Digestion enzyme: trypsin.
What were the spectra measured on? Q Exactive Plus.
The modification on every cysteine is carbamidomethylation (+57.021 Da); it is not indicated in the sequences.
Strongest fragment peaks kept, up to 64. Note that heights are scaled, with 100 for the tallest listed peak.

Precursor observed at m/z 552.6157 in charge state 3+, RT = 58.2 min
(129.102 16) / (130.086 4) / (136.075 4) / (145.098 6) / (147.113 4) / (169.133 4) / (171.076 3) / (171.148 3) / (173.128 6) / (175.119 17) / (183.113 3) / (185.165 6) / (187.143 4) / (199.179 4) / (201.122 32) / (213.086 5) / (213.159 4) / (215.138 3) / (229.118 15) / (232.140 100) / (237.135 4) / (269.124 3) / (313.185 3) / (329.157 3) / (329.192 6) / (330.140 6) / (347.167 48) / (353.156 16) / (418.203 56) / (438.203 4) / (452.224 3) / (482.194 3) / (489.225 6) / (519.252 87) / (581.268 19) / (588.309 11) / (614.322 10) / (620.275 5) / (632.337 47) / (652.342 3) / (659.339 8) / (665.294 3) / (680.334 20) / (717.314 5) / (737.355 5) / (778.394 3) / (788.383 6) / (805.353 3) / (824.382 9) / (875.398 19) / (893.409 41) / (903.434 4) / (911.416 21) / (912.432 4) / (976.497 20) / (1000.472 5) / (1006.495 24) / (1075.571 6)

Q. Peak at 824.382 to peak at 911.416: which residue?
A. Peak-to-peak difference 87.034; matches serine (S), residue mass 87.032.

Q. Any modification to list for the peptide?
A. Yes. Present: deamidation on N14.

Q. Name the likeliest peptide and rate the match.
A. VESQHVGSSILTAN[+0.9840]GR
Assignment confidence: 0.99
Other possibilities: none close

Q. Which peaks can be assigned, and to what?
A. 175.12 y1 | 187.14 internal LT-CO | 201.12 a2 | 215.14 internal LT | 229.12 b2 | 232.14 y2 | 237.14 internal HV | 329.16 y3-H2O | 330.14 y3-NH3 | 347.17 y3 | 353.16 internal SQH | 418.20 y4 | 452.22 internal SQHV | 519.25 y5 | 581.27 b5 | 614.32 y6-H2O | 632.34 y6 | 652.34 a6 | 680.33 b6 | 737.36 b7 | 824.38 b8 | 893.41 b9-H2O | 911.42 b9 | 976.50 y10 | 1006.50 b10-H2O | 1075.57 y11